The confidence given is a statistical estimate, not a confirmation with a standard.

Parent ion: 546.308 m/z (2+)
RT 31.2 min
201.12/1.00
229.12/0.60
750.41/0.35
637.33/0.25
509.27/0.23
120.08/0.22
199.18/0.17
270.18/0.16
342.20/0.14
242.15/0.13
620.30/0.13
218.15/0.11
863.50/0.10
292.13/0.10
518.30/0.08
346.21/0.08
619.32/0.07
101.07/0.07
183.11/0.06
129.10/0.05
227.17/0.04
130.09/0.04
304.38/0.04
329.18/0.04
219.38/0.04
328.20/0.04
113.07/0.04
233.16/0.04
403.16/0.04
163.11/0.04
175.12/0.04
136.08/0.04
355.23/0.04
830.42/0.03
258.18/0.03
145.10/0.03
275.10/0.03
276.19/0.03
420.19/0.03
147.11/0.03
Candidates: {"DLIIQYQAK": 0.99}
Molecular formula: C50H82N12O15; Calculated monoisotopic mass: 1090.6023 Da; Share of listed intensity explained: 77%; Protein match: Calreticulin (PCOR1329_LOCUS48656, A0ABN9UHU1); Location: 88-96; Residues whose order the peaks leave open: D1-L2
Assignments:
147.11 y_1
218.15 y_2
346.21 y_3
509.27 y_4
637.33 y_5
750.41 y_6
863.50 y_7
229.12 b_2
342.20 b_3
129.10 y_1-H2O
130.09 y_1-NH3
328.20 y_3-H2O
329.18 y_3-NH3
620.30 y_5-NH3
201.12 a_2
199.18 LI-CO internal
227.17 LI internal
242.15 IQ internal
292.13 QY internal
101.07 imm Q
136.08 imm Y

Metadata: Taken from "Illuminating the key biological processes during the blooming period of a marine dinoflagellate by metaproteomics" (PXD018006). The sample was prepared from Prorocentrum donghaiense. Sample conditions: material: cells (field phytoplankton); setting: coastal sea, dinoflagellate bloom area; extract: tryptic peptides, high-pH reversed-phase fraction. Protease for the digest: trypsin. MS/MS on Q Exactive HF, fragmentation by HCD.